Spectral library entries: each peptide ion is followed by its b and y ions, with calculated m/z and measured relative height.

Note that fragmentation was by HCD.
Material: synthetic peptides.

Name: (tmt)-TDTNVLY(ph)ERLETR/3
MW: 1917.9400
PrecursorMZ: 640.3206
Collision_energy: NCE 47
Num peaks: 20
175.12 70 y1
276.17 100 y2
331.22 19 b1
337.70 11 y5²⁺
402.22 6 y6²⁺
405.21 13 y3
446.24 74 b2
518.29 22 y4
547.29 40 b3
580.28 2 y8²⁺
629.81 3 y9²⁺
661.34 91 b4
701.33 2 b9²⁺
737.36 2 y11²⁺
760.40 20 b5
803.44 1 y6
873.49 5 b6
1046.47 2 y7
1159.55 1 y8
1245.56 1 b8

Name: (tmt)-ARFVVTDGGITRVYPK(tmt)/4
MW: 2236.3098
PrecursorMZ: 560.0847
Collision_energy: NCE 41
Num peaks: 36
229.16 33 b2²⁺
237.17 12 y2²⁺
301.21 5 b1
302.69 9 b3²⁺
352.23 12 b4²⁺
376.28 68 y1
401.76 7 b5²⁺
446.28 2 y5²⁺
452.28 4 b6²⁺
457.31 2 b2
473.33 100 y2
496.81 5 y6²⁺
501.63 14 b12³⁺
509.80 51 b7²⁺
534.65 4 b13³⁺
538.31 9 b8²⁺
545.32 4 y13³⁺
566.82 49 b9²⁺
581.86 5 y8²⁺
589.00 4 b14³⁺
604.38 4 b3
610.37 68 y9²⁺
623.36 16 b10²⁺
636.39 19 y3
646.38 4 y15³⁺
667.89 21 y10²⁺
673.89 9 b11²⁺
703.45 5 b4
718.41 30 y11²⁺
735.46 9 y4
767.94 12 y12²⁺
802.51 4 b5
817.48 5 y13²⁺
891.01 4 y14²⁺
1018.59 4 b7
1132.63 5 b9

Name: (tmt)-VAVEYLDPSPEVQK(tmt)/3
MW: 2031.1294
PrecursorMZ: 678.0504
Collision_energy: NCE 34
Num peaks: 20
252.67 2 y2²⁺
329.24 13 b1
376.28 47 y1
400.28 15 b2
415.25 82 y5²⁺
458.77 4 y6²⁺
499.34 24 b3
504.33 63 y2
507.30 8 y7²⁺
564.81 2 y8²⁺
603.40 52 y3
628.39 69 b4
732.45 23 y4
791.45 59 b5
829.50 62 y5
904.53 24 b6
916.53 12 y6
1013.58 20 y7
1019.56 100 b7
1203.65 12 b9

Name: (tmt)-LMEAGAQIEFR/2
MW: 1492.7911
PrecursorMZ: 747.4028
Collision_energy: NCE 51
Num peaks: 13
175.12 92 y1
322.19 60 y2
343.25 100 b1
451.23 5 y3
474.29 53 b2
564.31 3 y4
603.34 87 b3
674.37 43 b4
692.37 1 y5
731.40 80 b5
802.43 17 b6
891.47 3 y8
930.49 4 b7

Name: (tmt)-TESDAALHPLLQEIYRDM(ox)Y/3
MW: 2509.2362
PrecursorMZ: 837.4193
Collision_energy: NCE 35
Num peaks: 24
331.22 3 b1
460.26 4 b2
527.77 22 b8²⁺
547.29 2 b3
576.30 7 b9²⁺
600.24 3 y4
632.84 8 b10²⁺
662.32 25 b4
689.38 7 b11²⁺
733.36 25 b5
753.41 2 b12²⁺
763.31 4 y5
797.39 2 y12²⁺
804.39 91 b6
817.93 5 b13²⁺
874.48 3 b14²⁺
876.39 6 y6
917.48 100 b7
1005.43 8 y7
1054.54 14 b8
1133.49 11 y8
1246.58 13 y9
1359.66 5 y10
1456.71 20 y11

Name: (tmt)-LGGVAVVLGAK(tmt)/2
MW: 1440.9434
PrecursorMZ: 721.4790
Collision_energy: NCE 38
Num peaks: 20
343.25 62 b1
376.28 65 y1
400.28 22 b2
447.31 26 y2
457.30 43 b3
504.33 86 y3
556.37 59 b4
617.42 79 y4
627.40 99 b5
716.49 70 y5
726.47 100 b6
815.56 30 y6
825.54 69 b7
886.59 37 y7
938.62 32 b8
985.66 6 y8
995.65 15 b9
1042.68 9 y9
1066.68 13 b10
1099.70 34 y10

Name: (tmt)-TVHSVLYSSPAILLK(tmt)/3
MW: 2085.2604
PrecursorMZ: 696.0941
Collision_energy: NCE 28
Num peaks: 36
284.18 3 b3²⁺
327.69 20 b4²⁺
358.27 1 y4²⁺
376.28 55 y1
377.23 53 b5²⁺
430.29 3 b2
433.77 100 b6²⁺
442.31 54 y6²⁺
485.83 7 y7²⁺
489.36 83 y2
515.30 47 b7²⁺
558.82 22 b8²⁺
567.35 6 b3
602.33 22 b9²⁺
602.44 71 y3
610.88 1 y9²⁺
650.86 4 b10²⁺
654.38 5 b4
667.42 3 y10²⁺
686.38 70 b11²⁺
715.53 29 y4
742.92 34 b12²⁺
753.45 13 b5
786.57 14 y5
799.46 19 b13²⁺
856.00 3 b14²⁺
866.53 15 b6
883.62 81 y6
970.65 16 y7
1029.59 9 b7
1057.68 16 y8
1116.63 6 b8
1203.66 12 b9
1220.75 8 y9
1333.83 2 y10
1371.75 1 b11

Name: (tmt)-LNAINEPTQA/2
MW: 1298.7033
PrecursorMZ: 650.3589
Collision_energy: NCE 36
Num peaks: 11
218.11 27 y2
319.16 10 y3
343.25 25 b1
416.21 26 y4
457.30 28 b2
528.33 100 b3
641.42 80 b4
755.46 74 b5
884.50 97 b6
981.56 4 b7
1082.60 5 b8

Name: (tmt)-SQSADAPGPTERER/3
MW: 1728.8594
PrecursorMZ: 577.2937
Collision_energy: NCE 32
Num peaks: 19
175.12 9 y1
230.63 3 y3²⁺
317.20 1 b1
394.21 3 y6²⁺
422.72 3 y7²⁺
445.26 1 b2
460.26 1 y3
471.24 13 y8²⁺
506.76 100 y9²⁺
532.29 2 b3
603.33 2 b4
713.86 2 b12²⁺
718.36 57 b5
778.38 8 b13²⁺
789.39 12 b6
844.43 2 y7
941.48 2 y8
943.47 2 b8
1270.61 1 b11

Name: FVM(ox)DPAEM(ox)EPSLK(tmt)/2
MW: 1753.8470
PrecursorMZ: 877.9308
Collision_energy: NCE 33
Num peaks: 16
247.14 16 b2
376.28 39 y1
394.18 10 b3
489.36 10 y2
509.21 12 b4
575.30 2 y8²⁺
576.39 5 y3
623.83 26 y9²⁺
673.44 100 y4
677.30 3 b6
802.49 22 y5
949.52 14 y6
1078.57 9 y7
1149.60 3 y8
1246.66 13 y9
1361.68 3 y10